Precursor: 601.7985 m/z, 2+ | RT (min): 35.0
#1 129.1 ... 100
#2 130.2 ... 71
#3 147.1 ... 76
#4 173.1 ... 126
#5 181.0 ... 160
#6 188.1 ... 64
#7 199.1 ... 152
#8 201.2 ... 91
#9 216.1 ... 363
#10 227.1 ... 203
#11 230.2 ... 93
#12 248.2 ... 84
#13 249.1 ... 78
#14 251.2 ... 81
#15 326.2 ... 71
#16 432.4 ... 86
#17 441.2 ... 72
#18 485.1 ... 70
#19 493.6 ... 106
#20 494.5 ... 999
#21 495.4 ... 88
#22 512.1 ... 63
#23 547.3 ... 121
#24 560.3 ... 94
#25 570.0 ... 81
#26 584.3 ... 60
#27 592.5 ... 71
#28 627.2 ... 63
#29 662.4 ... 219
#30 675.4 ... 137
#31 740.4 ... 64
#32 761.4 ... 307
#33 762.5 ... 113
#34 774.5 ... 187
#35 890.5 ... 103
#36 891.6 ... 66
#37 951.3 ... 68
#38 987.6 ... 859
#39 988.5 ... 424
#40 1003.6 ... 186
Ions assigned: y1-H2O = 129.1, y1 = 147.1, a2 = 188.1, b2-NH3 = 199.1, b2 = 216.1, y2-H2O = 230.2, y2 = 248.2, y4 = 432.4, y9++ = 494.5, y5 = 547.3, y6 = 662.4, y7 = 761.4, y7 isotope = 762.5, y8 = 890.5, y8 isotope = 891.6, y9 = 987.6, y9 isotope = 988.5
Proposed peptide: SQPEVN[Deamidated]DAITK, almost certain, 99%
Modified residues: deamidation on N6
Formula: C50H83N13O21
Theoretical neutral mass: 1201.5826 Da
Intensity explained: 65%
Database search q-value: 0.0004
Neutral mass: 1201.582 Da

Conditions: Digestion protease: trypsin. Instrument: Orbitrap Fusion (fragmentation by HCD). The fragment scans are low resolution (about ±0.5 m/z).